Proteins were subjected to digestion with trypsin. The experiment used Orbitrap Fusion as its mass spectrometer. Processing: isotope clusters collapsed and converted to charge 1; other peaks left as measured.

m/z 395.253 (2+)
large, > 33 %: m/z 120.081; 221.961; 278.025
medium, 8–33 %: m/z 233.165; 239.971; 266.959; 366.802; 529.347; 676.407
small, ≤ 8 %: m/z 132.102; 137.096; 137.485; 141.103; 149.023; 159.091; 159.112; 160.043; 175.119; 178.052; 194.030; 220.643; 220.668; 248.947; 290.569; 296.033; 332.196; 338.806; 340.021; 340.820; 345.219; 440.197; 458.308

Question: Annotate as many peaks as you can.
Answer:
175.119	y1
345.219	y3
458.308	y4
529.347	y5
676.407	y6
332.196	b3
233.165	a2
120.081	Imm-F

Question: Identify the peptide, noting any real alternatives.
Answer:
* IFALLGR (0.98)

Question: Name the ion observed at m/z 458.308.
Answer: The signal at m/z 458.308 corresponds to y4, namely the last 4 residues (LLGR), charge 1+.